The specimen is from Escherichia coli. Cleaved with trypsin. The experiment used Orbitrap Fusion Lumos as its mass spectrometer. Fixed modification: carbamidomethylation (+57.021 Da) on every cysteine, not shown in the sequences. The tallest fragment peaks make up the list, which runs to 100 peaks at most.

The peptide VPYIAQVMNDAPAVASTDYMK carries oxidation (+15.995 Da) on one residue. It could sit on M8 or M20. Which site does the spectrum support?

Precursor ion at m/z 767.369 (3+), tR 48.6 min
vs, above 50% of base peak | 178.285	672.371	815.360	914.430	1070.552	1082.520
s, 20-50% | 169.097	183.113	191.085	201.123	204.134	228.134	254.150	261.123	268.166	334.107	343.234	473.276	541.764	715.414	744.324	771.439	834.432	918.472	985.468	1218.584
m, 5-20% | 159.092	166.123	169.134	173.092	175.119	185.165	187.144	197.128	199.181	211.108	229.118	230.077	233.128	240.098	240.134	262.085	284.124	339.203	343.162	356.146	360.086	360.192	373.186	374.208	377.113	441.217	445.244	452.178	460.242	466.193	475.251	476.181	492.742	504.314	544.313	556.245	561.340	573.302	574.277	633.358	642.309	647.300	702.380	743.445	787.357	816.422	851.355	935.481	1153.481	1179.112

M8 carries the modification: VPYIAQVM[Oxidation]NDAPAVASTDYMK. For y(6) at 744.324, y(7) at 815.360 and y(10) at 1082.520, M8 gives a match and placement on M20 gives none.

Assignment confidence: very strong, 99%
Peak identities:
a(2) 169.134
b(2) 197.128
internal APA 240.134
y(2)-NH3 261.123
internal PAV 268.166
internal DAP 284.124
internal APAV 339.203
b(3) 360.192
internal PYI 374.208
internal M[Oxidation]ND 377.113
y(3) 441.217
internal PYIA 445.244
b(4) 473.276
internal VM[Oxidation]ND 476.181
y(10) 2+ 541.764
b(5) 544.313
y(4) 556.245
internal PYIAQ 573.302
b(6) 672.371
a(7) 743.445
y(6) 744.324
b(7) 771.439
y(7) 815.360
y(8) 914.430
b(8) 918.472
y(9) 985.468
y(10) 1082.520
b(11) 1218.584